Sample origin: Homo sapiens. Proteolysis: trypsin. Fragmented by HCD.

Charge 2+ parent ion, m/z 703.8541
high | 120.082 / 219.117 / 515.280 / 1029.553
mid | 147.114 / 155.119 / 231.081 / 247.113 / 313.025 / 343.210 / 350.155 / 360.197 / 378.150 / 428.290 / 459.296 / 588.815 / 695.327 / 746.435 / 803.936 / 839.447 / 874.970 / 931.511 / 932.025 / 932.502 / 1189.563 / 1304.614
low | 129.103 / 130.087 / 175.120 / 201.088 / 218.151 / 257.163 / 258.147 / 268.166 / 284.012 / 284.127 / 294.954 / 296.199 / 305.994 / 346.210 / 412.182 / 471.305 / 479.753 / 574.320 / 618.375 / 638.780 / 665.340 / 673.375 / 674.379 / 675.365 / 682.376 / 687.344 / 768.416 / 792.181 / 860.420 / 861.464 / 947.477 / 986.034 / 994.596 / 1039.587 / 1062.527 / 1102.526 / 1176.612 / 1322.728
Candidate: [Acetyl]-GMFPGEQFKPAR [very strong, 99%]
Formula: C64H95N17O17S; Monoisotopic mass: 1405.6813 Da; Error: +8.8 ppm; Cleavages seen: 8 of 11; Observed mass: 1405.694 Da
Annotated peaks:
y1 175.12
y3 343.21
y4 471.31
y5 618.38
y6 746.44
y8 932.50
y9 1029.55
y9++ 515.28
y10 1176.61
y10++ 588.82
b2 231.08
b3 378.15
a3 350.16
int(PGE) 284.13
int(PGEQ) 412.18
int(PGEQFK) 687.34
imm(F) 120.08